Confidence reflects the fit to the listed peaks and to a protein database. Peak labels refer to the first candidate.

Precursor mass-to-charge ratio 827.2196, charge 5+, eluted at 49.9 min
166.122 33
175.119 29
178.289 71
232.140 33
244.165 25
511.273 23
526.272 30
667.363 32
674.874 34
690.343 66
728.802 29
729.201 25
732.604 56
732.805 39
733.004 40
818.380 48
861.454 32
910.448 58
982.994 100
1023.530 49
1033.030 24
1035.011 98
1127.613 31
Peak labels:
* 982.994 = b19^2
* 1035.011 = y19^2
* 690.343 = y19^3
* 910.448 = y9
* 1023.530 = y10
* 674.874 = b12^2
* 232.140 = y2
* 667.363 = y6
* 861.454 = b16^2
* 526.272 = b9^2
* 175.119 = y1
Possible sequences:
- M(ox)TLGIRPEHIALSSQAEGGVPMVM(ox)DTLEILGADNLAHGR | possible, 45%
- M(ox)TLGIRPEHIALSSQAEGGVPM(ox)VMDTLEILGADNLAHGR | possible, 40%
From protein: sn-glycerol-3-phosphate import ATP-binding protein UgpC (ugpC, P10907)
Neutral mass: 4131.062 Da

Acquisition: Species: Escherichia coli. Sample details: run type: fraction series; strain: K12; material: affinity pull-down eluate from cell lysate; genotype: SPA-tagged yacL; treatment: anti-FLAG pull-down, bait YacL; extract: sulfo-SDA crosslinked tryptic peptides, peptide size exclusion fraction; fraction: SEC fraction 05. Enzyme used for proteolysis: trypsin. Mass spectrometer: Orbitrap Fusion Lumos.